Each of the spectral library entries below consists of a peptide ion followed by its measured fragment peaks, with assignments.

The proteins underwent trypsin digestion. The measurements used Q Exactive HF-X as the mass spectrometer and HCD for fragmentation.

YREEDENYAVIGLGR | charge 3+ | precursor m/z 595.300
```
mz:102.057 ab:13 <immonium E>
mz:104.055 ab:18
mz:110.073 ab:19
mz:120.083 ab:31
mz:129.104 ab:32
mz:130.088 ab:12
mz:136.078 ab:100 <immonium Y>
mz:143.120 ab:19
mz:147.115 ab:27
mz:155.120 ab:58
mz:158.095 ab:13 <y1-NH3>
mz:161.094 ab:23
mz:173.131 ab:94
mz:175.122 ab:24 <y1>
mz:183.116 ab:26
mz:185.168 ab:19
mz:187.147 ab:35
mz:189.090 ab:18
mz:201.126 ab:68
mz:203.124 ab:87
mz:213.163 ab:13
mz:215.142 ab:21
mz:229.122 ab:20
mz:231.120 ab:45
mz:276.137 ab:22
mz:282.186 ab:19
mz:314.159 ab:23
mz:332.168 ab:20
mz:333.199 ab:17
mz:377.204 ab:17
mz:395.210 ab:31
mz:402.251 ab:77 <y4>
mz:476.278 ab:14
mz:494.280 ab:29
mz:496.254 ab:16
mz:515.338 ab:79 <y5>
mz:537.294 ab:22 <y10-H2O++>
mz:550.222 ab:13 <b8++>
mz:559.308 ab:18
mz:567.329 ab:20
mz:577.318 ab:59
mz:585.816 ab:38
mz:588.379 ab:13
mz:614.409 ab:57 <y6>
mz:633.349 ab:14
mz:685.448 ab:36 <y7>
mz:693.291 ab:12 <b5>
mz:758.417 ab:13
mz:760.427 ab:75
mz:762.386 ab:36
mz:815.473 ab:13
mz:859.490 ab:50
mz:891.436 ab:48
mz:914.544 ab:19
mz:936.382 ab:54 <b7>
mz:958.536 ab:14
mz:960.549 ab:74
mz:965.549 ab:13
mz:976.514 ab:25
mz:983.552 ab:22
mz:990.517 ab:46
mz:1091.566 ab:15
mz:1099.449 ab:13 <b8>
mz:1170.486 ab:19 <b9>
```
ID confidence: 99%

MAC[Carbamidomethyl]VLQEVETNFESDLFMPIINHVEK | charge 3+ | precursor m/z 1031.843
```
mz:104.055 ab:8 <immonium M>
mz:105.503 ab:4
mz:120.083 ab:17 <immonium F>
mz:133.045 ab:26 <immonium C(cam)>
mz:147.115 ab:5 <y1>
mz:175.093 ab:11 <a2>
mz:203.088 ab:12 <b2>
mz:232.078 ab:4 <int(AC[Carbamidomethyl])>
mz:232.115 ab:13 <int(C[Carbamidomethyl]V-CO)>
mz:242.153 ab:7 <int(LQ)>
mz:258.112 ab:4 <int(QE)>
mz:260.110 ab:14 <int(C[Carbamidomethyl]V)>
mz:272.110 ab:22
mz:276.159 ab:5 <y2>
mz:300.932 ab:4
mz:331.147 ab:11 <int(AC[Carbamidomethyl]V)>
mz:335.125 ab:5 <a3>
mz:343.185 ab:7
mz:357.180 ab:4 <int(QEV)>
mz:363.120 ab:64 <b3>
mz:371.180 ab:30
mz:373.196 ab:7 <int(C[Carbamidomethyl]VL)>
mz:375.230 ab:5 <y3>
mz:434.196 ab:10 <a4>
mz:444.234 ab:8 <int(AC[Carbamidomethyl]VL)>
mz:462.191 ab:27 <b4>
mz:463.189 ab:5
mz:470.269 ab:4 <int(VLQE)>
mz:475.283 ab:16 <y8++>
mz:492.218 ab:4 <int(ETNF)>
mz:512.290 ab:11 <y4>
mz:540.805 ab:6 <y9++>
mz:547.277 ab:7 <a5>
mz:575.268 ab:13 <b5>
mz:626.334 ab:20 <y5>
mz:674.410 ab:6 <int(PIINHV)>
mz:703.332 ab:12 <b6>
mz:739.424 ab:15 <y6>
mz:758.455 ab:11
mz:803.456 ab:5
mz:823.317 ab:4
mz:831.364 ab:4
mz:832.378 ab:15 <b7>
mz:852.512 ab:4 <y7>
mz:931.438 ab:11
mz:932.508 ab:4
mz:949.560 ab:100 <y8>
mz:1017.517 ab:5 <y17++>
mz:1048.657 ab:10
mz:1060.495 ab:5 <b9>
mz:1080.602 ab:35 <y9>
mz:1082.017 ab:5
mz:1082.577 ab:9
mz:1131.581 ab:8 <y19++>
mz:1196.106 ab:6 <y20++>
mz:1227.672 ab:27 <y10>
mz:1251.620 ab:10 <y21-NH3++>
mz:1260.131 ab:7 <y21++>
mz:1316.672 ab:9 <y22++>
mz:1340.757 ab:8 <y11>
mz:1366.702 ab:5
mz:1455.782 ab:5 <y12>
mz:1542.822 ab:9 <y13>
mz:1671.860 ab:5 <y14>
```
ID confidence: 99%

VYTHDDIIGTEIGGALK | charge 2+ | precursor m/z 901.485
```
mz:110.073 ab:36 <immonium H>
mz:129.104 ab:27 <y1-H2O>
mz:130.088 ab:17 <y1-NH3>
mz:131.120 ab:44
mz:133.088 ab:20
mz:136.078 ab:30 <immonium Y>
mz:147.115 ab:39 <y1>
mz:175.122 ab:22
mz:185.168 ab:18
mz:199.183 ab:32
mz:213.163 ab:23
mz:225.126 ab:25
mz:227.179 ab:66
mz:235.148 ab:26 <a2>
mz:239.118 ab:25
mz:242.153 ab:84 <int(GAL)>
mz:244.096 ab:32
mz:253.097 ab:17
mz:260.201 ab:33 <y2>
mz:263.143 ab:26 <b2>
mz:342.208 ab:28 <int(DII)>
mz:354.146 ab:25 <int(THD)>
mz:356.198 ab:28
mz:361.189 ab:23
mz:407.161 ab:27
mz:445.283 ab:53 <y5>
mz:485.243 ab:20
mz:490.233 ab:34
mz:501.248 ab:20 <b4>
mz:558.369 ab:30 <y6>
mz:582.261 ab:20
mz:605.261 ab:19
mz:616.282 ab:32 <b5>
mz:620.331 ab:20
mz:718.348 ab:20
mz:719.891 ab:100 <y14++>
mz:731.310 ab:42 <b6>
mz:770.416 ab:87 <y15++>
mz:805.380 ab:62
mz:844.394 ab:52 <b7>
mz:845.491 ab:99 <y9>
mz:851.950 ab:27 <y16++>
mz:877.478 ab:19
mz:892.478 ab:46 <parent-H2O++>
mz:918.466 ab:42
mz:919.466 ab:50
mz:957.479 ab:38 <b8>
mz:958.575 ab:75 <y10>
mz:992.503 ab:36
mz:1071.660 ab:25 <y11>
mz:1081.530 ab:44
mz:1082.534 ab:77
mz:1152.572 ab:41
mz:1153.571 ab:82
mz:1162.610 ab:25
mz:1186.685 ab:43 <y12>
mz:1301.714 ab:58 <y13>
mz:1315.640 ab:18
mz:1316.638 ab:59
mz:1359.621 ab:20
mz:1360.626 ab:24
mz:1445.684 ab:21
mz:1463.706 ab:29
mz:1559.726 ab:56
```
ID confidence: 99%